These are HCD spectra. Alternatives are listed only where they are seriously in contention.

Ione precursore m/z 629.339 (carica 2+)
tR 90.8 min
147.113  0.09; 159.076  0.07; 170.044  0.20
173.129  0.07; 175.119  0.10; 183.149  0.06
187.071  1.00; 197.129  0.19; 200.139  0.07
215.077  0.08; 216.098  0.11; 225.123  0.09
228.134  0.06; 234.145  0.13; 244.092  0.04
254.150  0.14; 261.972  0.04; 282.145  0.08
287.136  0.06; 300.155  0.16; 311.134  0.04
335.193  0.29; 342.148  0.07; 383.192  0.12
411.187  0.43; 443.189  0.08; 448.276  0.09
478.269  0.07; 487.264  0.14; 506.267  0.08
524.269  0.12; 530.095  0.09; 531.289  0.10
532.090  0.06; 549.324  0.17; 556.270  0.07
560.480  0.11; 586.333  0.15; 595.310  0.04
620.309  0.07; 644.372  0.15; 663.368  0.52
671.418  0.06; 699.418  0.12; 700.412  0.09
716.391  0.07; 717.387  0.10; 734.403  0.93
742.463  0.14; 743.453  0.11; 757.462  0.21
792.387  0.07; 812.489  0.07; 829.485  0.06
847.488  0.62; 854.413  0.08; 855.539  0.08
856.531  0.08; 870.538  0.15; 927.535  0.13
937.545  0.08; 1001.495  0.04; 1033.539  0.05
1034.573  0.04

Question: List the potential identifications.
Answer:
1. [Gln->pyro-Glu]-QIGELANTLTSK | 0.99

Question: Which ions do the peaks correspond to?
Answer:
y1: 147.113
int GE-CO: 159.076
int GE: 187.071
a2: 197.129
int NT: 216.098
b2: 225.123
y2: 234.145
a3: 254.150
b3: 282.145
int ANT: 287.136
int IGE: 300.155
y3: 335.193
a4: 383.192
b4: 411.187
y4: 448.276
b5: 524.269
y5: 549.324
b6: 595.310
y6: 663.368
y7-H2O: 716.391
y7: 734.403
b8-H2O: 792.387
y8-H2O: 829.485
y8: 847.488